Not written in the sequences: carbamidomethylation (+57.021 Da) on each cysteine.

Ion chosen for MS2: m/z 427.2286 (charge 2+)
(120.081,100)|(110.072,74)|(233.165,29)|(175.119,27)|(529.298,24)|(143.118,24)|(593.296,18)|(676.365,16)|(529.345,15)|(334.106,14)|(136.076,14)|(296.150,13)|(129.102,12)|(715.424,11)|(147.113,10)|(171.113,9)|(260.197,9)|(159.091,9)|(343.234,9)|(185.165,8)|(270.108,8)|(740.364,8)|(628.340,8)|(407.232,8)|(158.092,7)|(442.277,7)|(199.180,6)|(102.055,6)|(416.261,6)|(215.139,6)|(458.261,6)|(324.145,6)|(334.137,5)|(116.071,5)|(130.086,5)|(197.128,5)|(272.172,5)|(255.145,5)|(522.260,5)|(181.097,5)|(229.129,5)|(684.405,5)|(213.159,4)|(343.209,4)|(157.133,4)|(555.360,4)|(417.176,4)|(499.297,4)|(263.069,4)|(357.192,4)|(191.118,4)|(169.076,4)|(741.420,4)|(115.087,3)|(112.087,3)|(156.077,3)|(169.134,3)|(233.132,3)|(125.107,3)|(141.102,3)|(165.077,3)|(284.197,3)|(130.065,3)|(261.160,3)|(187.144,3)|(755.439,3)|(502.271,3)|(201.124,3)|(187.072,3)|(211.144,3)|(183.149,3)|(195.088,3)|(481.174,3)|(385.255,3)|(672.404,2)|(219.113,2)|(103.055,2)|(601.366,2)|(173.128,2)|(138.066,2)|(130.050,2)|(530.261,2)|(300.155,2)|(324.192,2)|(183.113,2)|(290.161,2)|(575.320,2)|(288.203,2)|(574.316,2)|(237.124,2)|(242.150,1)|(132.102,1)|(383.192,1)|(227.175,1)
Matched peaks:
  120.081 imm(F)
  129.102 y1-18
  130.086 y1-17
  147.113 y1
  233.165 a2
  260.197 y2
  261.160 b2
  334.106 internal ADM(+15.99)
  334.137 internal FAD
  343.234 y3-64
  407.232 y3
  458.261 y4-64
  481.174 internal FADM(+15.99)
  522.260 y4
  529.298 y5-64
  530.261 b5-64
  593.296 y5
  676.365 y6-64
  740.364 y6
Candidates:
1. LFADM(+15.99)LK, 99%
PTMs: oxidation on M5 | Precursor error: +1.3 ppm | Matched intensity: 40% | Bond coverage: 6 of 6 | Order not shown by the fragments: none
Another precursor seems to contribute: LLENPLR, charge 2, m/z 427.76; its peaks: y1 175.119, b2 227.175, y2 288.203, y3 385.255, y4 499.297, y5 628.340, y6 741.420

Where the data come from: Taxonomy: Synechococcus elongatus PCC 7942 = FACHB-805. Isolated thylakoid membranes digested in-solution with trypsin (Rapigest, ammonium bicarbonate), C18 StageTip desalting; nanoLC-MS/MS on a Q Exactive in data-dependent top-10 mode; label-free quantification in Progenesis QI. Sample details: strain: PCC 7942; material: isolated thylakoid membranes; genotype: wild type; medium: BG11; treatment: growth light (40 µmol photons m-2 s-1); time: 14 days. Enzymatic digestion was performed using trypsin. Instrument: Q Exactive.